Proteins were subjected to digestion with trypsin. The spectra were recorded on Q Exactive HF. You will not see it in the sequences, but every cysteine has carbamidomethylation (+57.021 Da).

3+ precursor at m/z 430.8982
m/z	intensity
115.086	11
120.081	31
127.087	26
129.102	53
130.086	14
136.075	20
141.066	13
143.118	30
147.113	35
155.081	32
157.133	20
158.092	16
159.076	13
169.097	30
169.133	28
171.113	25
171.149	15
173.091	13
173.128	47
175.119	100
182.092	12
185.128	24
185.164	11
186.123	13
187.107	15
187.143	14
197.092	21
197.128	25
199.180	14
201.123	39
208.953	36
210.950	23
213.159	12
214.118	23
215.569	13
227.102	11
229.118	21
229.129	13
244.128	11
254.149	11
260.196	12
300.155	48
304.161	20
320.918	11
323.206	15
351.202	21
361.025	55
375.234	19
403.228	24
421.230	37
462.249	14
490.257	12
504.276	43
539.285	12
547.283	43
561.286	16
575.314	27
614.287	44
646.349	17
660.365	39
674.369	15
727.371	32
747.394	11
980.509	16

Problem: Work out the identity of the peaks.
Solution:
129.102 → y1-H2O+
130.086 → y1-NH3+
147.113 → y1+
186.123 → a2+
197.092 → b2-NH3+
214.118 → b2+
462.249 → y8++
539.285 → y10++
547.283 → b6-NH3+
614.287 → y5+
660.365 → b7-NH3+
727.371 → y6+
980.509 → y9+

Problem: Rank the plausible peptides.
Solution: VNPGPVITDNHK - 99%

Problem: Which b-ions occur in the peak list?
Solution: b2.

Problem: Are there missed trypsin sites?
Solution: Missed sites: 0.